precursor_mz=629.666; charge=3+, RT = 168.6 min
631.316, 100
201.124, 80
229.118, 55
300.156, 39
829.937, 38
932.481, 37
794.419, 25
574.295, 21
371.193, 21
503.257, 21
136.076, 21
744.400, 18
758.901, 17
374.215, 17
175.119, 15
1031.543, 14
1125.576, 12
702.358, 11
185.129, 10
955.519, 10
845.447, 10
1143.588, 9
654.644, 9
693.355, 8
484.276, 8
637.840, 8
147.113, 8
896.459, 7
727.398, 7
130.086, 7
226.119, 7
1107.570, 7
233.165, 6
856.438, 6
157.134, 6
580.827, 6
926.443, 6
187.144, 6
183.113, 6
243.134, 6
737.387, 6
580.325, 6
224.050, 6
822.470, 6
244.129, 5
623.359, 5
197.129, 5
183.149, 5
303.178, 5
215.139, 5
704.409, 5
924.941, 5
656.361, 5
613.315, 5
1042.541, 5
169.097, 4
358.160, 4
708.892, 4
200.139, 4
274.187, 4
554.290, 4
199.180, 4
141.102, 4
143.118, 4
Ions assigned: {"157.134": "internal LA-CO", "175.119": "y1", "185.129": "internal LA", "187.144": "internal TL-CO", "197.129": "internal TL-H2O", "201.124": "a2", "215.139": "internal TL", "229.118": "b2", "243.134": "internal LE", "244.129": "internal DK", "300.156": "b3", "303.178": "y2", "358.160": "internal LED", "371.193": "b4", "374.215": "y3", "484.276": "b5", "503.257": "y4", "574.295": "y5", "580.325": "y11++", "580.827": "y11++ isotope", "613.315": "b6", "631.316": "y6", "637.840": "y12++", "693.355": "y13-H2O++", "702.358": "y13++", "744.400": "y7", "758.901": "y14++", "794.419": "y15++", "829.937": "y16++", "845.447": "y8", "856.438": "b8", "932.481": "y9", "1031.543": "y10", "1042.541": "b10", "1125.576": "b11-H2O", "1143.588": "b11"}
Leading candidate: DLAALEDKVSTLGAEAQR (confidence 0.99)
PTMs: none; Molecular formula: C79H135N23O30; Bonds covered: 16 of 17; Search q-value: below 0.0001; Protein: Spectrin alpha chain (alpha-Spec, P13395); Location: 306-323; Taxon: Drosophila melanogaster; Measured neutral mass: 1885.976 Da; Order not shown by the fragments: D1-L2

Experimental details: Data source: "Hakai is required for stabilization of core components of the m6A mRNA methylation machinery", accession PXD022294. The sample analysed here came from Drosophila melanogaster. Conditions of this sample: strain: S2R+; material: cells; genotype: control knockdown (lacZ dsRNA). For digestion, trypsin was used. Instrument and fragmentation method: Q Exactive Plus, HCD.